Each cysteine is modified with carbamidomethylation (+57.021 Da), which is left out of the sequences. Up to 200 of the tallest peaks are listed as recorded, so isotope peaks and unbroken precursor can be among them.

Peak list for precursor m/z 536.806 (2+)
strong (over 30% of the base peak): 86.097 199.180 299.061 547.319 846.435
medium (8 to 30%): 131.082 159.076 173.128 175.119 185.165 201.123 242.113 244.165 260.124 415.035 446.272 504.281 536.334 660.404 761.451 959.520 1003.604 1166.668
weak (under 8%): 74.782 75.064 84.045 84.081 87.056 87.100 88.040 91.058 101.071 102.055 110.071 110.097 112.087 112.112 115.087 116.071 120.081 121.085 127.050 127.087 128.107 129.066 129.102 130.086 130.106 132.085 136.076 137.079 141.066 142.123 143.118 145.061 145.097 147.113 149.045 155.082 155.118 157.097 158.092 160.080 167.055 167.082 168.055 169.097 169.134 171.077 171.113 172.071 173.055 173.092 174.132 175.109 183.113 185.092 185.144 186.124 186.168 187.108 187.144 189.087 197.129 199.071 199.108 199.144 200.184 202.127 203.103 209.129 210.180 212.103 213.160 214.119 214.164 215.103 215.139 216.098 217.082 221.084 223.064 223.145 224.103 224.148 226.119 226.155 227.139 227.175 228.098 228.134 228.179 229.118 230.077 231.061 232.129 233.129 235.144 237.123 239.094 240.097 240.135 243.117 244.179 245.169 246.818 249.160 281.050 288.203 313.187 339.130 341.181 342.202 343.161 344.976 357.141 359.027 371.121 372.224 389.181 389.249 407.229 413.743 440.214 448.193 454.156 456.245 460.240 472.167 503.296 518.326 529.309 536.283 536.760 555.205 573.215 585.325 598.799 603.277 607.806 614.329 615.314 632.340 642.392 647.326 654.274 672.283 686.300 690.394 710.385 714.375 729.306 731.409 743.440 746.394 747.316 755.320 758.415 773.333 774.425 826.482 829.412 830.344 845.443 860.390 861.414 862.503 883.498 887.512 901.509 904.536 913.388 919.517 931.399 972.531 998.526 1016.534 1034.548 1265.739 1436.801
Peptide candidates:
1. LLDVQPYPK | very strong
Modifications: none
Chemical formula: C51H81N11O14
Theoretical neutral mass: 1071.5964 Da
Intensity explained: 37%
Backbone bonds with an ion: 8 of 8
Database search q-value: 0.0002
Taxon: Candidatus Nitrosocaldus
Observed mass: 1071.597 Da
Residues whose order the peaks leave open: none
Ions assigned: 147.113 y1, 244.165 y2, 407.229 y3, 504.281 y4, 632.340 y5, 731.409 y6, 846.435 y7, 959.520 y8, 227.175 b2, 342.202 b3, 129.102 y1-H2O, 130.086 y1-NH3, 226.155 y2-H2O, 227.139 y2-NH3, 615.314 y5-NH3, 714.375 y6-NH3, 829.412 y7-NH3, 199.180 a2, 343.161 DVQ internal, 389.181 QPY internal, 440.214 DVQP internal, 456.245 LDVQ internal, 84.045 imm. Q-NH3, 84.081 imm. K-NH3, 86.097 imm. L/I, 88.040 imm. D, 101.071 imm. Q, 136.076 imm. Y, 87.100 imm. L/I M+1, 130.106 y1-H2O M+1, 137.079 imm. Y M+1, 200.184 a2 M+1, 228.179 b2 M+1, 245.169 y2 M+1

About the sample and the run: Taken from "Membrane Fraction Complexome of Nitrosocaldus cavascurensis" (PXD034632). Species sampled: Candidatus Nitrosocaldus cavascurensis. Sample details: material: cell membrane fraction; medium: freshwater medium with 1 mM ammonium chloride and 1 mM pyruvate; setting: bioreactor batch culture at 68 °C, pH 7.0; extract: n-dodecyl-beta-D-maltoside solubilized membrane proteins, blue-native PAGE gel bands. The sample was digested using trypsin. Which instrument? Q Exactive HF. These are deconvoluted peaks, so an ion of higher charge, the precursor included, can appear at its 1+ m/z.